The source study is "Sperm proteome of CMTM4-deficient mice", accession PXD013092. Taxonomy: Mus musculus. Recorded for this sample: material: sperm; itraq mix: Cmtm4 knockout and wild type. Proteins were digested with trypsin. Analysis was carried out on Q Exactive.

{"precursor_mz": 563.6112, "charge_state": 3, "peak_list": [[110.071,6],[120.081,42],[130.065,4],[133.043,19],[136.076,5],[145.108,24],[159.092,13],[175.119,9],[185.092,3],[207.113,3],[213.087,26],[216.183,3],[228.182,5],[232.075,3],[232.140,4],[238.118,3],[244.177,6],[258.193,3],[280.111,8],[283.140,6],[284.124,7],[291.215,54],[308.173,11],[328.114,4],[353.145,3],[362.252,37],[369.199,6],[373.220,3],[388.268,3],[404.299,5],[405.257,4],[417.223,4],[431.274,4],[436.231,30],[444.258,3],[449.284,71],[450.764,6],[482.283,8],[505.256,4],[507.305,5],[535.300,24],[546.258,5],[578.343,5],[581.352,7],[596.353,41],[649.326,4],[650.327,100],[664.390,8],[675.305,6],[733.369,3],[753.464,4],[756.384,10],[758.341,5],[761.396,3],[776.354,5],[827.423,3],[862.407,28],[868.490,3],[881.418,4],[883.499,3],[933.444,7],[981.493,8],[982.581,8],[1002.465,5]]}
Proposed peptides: {"[iTRAQ4plex]-YQVDPDAC[Carbamidomethyl]FSAK[iTRAQ4plex]": 0.99}
Mods: an iTRAQ 4-plex tag on the N-terminus, carbamidomethylation on C8 and an iTRAQ 4-plex tag on K12; Molecular formula: C69[13C]6H113N17[15N]2O23S; Mass error: -0.1 ppm; Share of listed intensity explained: 73%; Cleavages seen: 10 of 11; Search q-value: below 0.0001
Labelled peaks: 120.081 [imm(F)], 133.043 [imm(C(cam))], 136.076 [imm(Y)], 145.108 [intact tag], 185.092 [internal DP-CO], 213.087 [internal DP], 232.075 [internal AC[Carbamidomethyl]], 284.124 [internal PDA], 291.215 [y1+], 308.173 [b1+], 328.114 [internal DPD], 362.252 [y2+], 431.274 [y3-H2O+], 436.231 [b2+], 449.284 [y3+], 507.305 [a3+], 535.300 [b3+], 578.343 [y4-H2O+], 596.353 [y4+], 650.327 [b4+], 756.384 [y5+], 827.423 [y6+], 862.407 [b6+], 933.444 [b7+]